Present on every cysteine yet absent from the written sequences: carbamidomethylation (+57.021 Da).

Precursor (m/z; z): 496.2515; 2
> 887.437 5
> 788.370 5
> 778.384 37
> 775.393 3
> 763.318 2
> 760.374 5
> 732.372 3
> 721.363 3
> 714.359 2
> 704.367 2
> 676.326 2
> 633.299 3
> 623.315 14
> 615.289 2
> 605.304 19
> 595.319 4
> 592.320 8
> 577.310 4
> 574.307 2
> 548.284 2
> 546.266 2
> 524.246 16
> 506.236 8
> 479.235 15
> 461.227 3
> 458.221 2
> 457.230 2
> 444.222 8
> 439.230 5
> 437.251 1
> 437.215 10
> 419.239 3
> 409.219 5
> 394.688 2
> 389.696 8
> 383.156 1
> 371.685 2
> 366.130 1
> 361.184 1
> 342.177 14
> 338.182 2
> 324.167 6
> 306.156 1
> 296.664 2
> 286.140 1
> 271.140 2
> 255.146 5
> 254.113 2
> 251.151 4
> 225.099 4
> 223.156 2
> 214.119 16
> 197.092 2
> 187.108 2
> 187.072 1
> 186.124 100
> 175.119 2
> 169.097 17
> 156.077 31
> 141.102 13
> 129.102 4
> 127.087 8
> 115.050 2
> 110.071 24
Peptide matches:
* NVGELHSVH	0.99
Molecular formula: C42H66N14O14
Theoretical neutral mass: 990.4883 Da
Explained intensity: 69%
Bonds covered: 8 of 8
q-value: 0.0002
Precursor neutral mass: 990.488 Da
Peptide ends: one end was not made by the enzyme
Residues the ladder does not order: none
Assignments: {"110.071": "imm(H)", "156.077": "y1", "169.097": "internal SV-H2O", "186.124": "a2", "187.072": "internal GE", "187.108": "internal SV", "197.092": "b2-NH3", "214.119": "b2", "223.156": "internal LH-CO", "225.099": "internal HS", "251.151": "internal LH", "254.113": "b3-NH3", "255.146": "y2", "271.140": "b3", "286.140": "internal VGE", "296.664": "y5++", "324.167": "y3-H2O", "338.182": "internal LHS", "342.177": "y3", "361.184": "y6++", "383.156": "b4-NH3", "389.696": "y7++", "437.215": "internal GELH", "437.251": "internal LHSV", "439.230": "y8++", "461.227": "y4-H2O", "479.235": "y4", "574.307": "y5-H2O", "592.320": "y5", "633.299": "b6-NH3", "721.363": "y6", "760.374": "y7-H2O", "778.384": "y7"}

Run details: The peptides result from digestion with trypsin. Instrument = Orbitrap Exploris 480; fragmentation = HCD.